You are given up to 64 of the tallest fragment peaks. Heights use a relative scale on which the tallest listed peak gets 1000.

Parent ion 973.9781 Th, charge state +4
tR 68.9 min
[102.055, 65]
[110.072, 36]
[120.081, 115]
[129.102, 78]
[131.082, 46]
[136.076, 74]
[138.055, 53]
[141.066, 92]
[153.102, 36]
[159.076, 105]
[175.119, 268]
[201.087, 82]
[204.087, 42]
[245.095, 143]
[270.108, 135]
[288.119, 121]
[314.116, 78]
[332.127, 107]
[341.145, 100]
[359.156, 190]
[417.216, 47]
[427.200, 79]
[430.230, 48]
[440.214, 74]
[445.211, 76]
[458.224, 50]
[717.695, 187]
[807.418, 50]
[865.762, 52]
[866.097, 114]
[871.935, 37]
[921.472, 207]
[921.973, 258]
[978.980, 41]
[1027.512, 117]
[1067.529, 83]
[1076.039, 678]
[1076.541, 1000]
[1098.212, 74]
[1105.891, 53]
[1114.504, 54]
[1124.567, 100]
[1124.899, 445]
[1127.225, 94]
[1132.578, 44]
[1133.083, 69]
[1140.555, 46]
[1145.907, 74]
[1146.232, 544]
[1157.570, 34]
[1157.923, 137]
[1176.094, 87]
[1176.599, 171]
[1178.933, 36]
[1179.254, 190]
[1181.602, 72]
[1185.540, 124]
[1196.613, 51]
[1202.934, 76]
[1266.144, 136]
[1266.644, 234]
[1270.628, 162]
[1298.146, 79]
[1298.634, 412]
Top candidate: GTEAVGSTFLEAIPM(ox)SLPPDVEFNRPFLC(cam)ILYDR with a sodium ion in place of a proton (+21.982 Da) (unlocalised), probability 80%; or GTEAVGSTFLEAIP(ox)MSLPPDVEFNRPFLC(cam)ILYDR with a sodium ion in place of a proton (+21.982 Da) (unlocalised), probability 10%
Source protein: Alpha-1-antiproteinase (SERPINA1, P34955)
Protein positions: 366-399
Species: Bos taurus
Neutral mass: 3891.883 Da
What each peak is (first sequence): {"immonium E": 102.055, "immonium F": 120.081, "a2": 131.082, "immonium Y": 136.076, "b2-H2O": 141.066, "b2": 159.076, "y1": 175.119, "internal EA": 201.087, "internal PM(ox)": 245.095, "b3-H2O": 270.108, "b3": 288.119, "internal PM(ox)S-H2O": 314.116, "internal PM(ox)S": 332.127, "b4-H2O": 341.145, "b4": 359.156, "a5": 430.230, "b5-H2O": 440.214, "internal IPM(ox)S": 445.211, "b5": 458.224, "y17+++": 717.695, "y12++": 807.418, "y21+++": 865.762, "y21+++ isotope": 866.097, "y13++": 871.935, "y14++": 921.472, "y14++ isotope": 921.973, "y15++": 978.980, "y16++": 1027.512, "y17-NH3++": 1067.529, "y17++": 1076.039, "y17++ isotope": 1076.541, "b11": 1114.504, "y18++": 1132.578, "y18++ isotope": 1133.083, "y19++": 1176.094, "y19++ isotope": 1176.599, "b12": 1185.540, "y9": 1196.613, "y21-CH4SO++": 1266.144, "y21-CH4SO++ isotope": 1266.644, "a13": 1270.628, "y21++": 1298.146, "b13": 1298.634}

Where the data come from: The study's record names Homo sapiens and Mycobacterium tuberculosis H37Rv. The sample: material: exhaled breath condensate; extract: total protein, trypsin digest. Proteins were digested with trypsin. Instrument | Q Exactive HF-X.